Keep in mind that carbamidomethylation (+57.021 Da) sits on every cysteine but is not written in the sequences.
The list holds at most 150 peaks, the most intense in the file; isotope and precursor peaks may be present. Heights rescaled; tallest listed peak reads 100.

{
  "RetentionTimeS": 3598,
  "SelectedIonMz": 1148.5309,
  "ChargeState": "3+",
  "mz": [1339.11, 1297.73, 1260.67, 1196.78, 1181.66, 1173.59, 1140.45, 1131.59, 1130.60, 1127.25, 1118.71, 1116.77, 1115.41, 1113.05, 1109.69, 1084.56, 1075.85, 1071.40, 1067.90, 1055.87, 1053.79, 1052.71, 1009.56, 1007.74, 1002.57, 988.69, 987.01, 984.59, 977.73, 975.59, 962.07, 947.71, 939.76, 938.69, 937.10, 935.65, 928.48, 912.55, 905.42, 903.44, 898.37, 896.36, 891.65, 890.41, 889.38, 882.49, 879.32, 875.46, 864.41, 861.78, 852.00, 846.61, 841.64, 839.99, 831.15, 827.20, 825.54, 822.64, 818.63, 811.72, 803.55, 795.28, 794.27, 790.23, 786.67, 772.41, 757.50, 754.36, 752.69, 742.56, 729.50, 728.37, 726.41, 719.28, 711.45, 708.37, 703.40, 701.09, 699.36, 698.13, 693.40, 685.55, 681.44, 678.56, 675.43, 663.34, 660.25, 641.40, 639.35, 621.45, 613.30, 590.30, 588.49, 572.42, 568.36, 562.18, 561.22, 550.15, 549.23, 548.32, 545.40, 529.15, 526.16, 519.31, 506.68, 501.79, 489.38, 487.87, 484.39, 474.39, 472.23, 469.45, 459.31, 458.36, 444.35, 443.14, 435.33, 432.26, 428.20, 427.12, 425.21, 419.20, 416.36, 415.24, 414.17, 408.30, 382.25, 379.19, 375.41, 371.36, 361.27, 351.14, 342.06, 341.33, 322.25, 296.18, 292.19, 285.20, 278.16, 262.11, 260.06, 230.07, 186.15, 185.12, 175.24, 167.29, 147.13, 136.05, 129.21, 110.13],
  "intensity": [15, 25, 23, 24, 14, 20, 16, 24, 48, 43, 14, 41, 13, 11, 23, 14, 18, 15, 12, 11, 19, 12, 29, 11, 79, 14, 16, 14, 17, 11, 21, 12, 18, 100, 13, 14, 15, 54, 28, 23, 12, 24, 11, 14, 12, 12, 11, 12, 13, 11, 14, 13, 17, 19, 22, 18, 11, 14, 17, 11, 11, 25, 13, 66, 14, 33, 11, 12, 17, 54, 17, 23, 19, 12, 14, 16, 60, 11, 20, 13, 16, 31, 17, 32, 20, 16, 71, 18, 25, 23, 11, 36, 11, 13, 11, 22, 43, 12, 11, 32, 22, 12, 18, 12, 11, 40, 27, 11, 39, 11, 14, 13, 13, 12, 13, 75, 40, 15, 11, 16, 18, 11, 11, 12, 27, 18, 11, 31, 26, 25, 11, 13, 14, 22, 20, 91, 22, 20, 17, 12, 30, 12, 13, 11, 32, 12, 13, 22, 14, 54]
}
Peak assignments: 175.24: y1; 322.25: y2; 435.33: y3; 548.32: y4; 685.55: y5; 742.56: y6; 905.42: y7; 1002.57: y8; 501.79: y8++; 1116.77: y9; 1173.59: y10; 1260.67: y11; 296.18: b3; 427.12: b4; 839.99: b15++; 1127.25: b20-H2O++; 110.13: immonium H; 136.05: immonium Y; 549.23: y4 iso1
Best candidate: ASHMFLSPDKDGQM(diox)TIYQTSGNPYGHIIM(ox)R (tentative, 45%) / ASHM(diox)FLSPDKDGQMTIYQTSGNPYGHIIM(ox)R (speculative, 35%) / something else (speculative, 20%)
The doubt is over which residue is modified.
Observed mass: 3442.571 Da

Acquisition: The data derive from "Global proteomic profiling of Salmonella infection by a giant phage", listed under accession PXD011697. The sample: organism: Salmonella enterica serovar Typhimurium; material: cells; medium: M9CA medium with glucose. Proteins were cut into peptides with trypsin. Measured on Orbitrap Fusion Lumos. The fragment scans are low resolution (about ±0.5 m/z).